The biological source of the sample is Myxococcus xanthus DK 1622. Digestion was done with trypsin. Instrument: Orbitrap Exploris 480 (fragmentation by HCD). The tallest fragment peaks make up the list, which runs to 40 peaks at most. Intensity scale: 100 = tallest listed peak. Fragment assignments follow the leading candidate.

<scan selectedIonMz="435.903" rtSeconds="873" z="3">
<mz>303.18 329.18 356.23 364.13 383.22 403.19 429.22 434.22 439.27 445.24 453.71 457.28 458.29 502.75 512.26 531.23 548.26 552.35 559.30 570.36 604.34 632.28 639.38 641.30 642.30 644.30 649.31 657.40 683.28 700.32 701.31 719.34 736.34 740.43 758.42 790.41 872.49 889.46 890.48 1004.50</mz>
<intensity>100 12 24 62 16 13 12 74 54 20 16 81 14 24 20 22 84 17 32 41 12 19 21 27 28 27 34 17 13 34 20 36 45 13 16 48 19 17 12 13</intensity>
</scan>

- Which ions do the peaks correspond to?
  y3 303.18
internal GAVT 329.18
b4 356.23
y4 434.22
b5-H2O 439.27
b5 457.28
y5 548.26
b6-H2O 552.35
b6 570.36
y6-NH3 632.28
b7-H2O 639.38
y6 649.31
b7 657.40
y7 736.34
b8-H2O 740.43
b9 872.49

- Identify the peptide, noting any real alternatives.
  KGAVTISTNMAGR (near certain)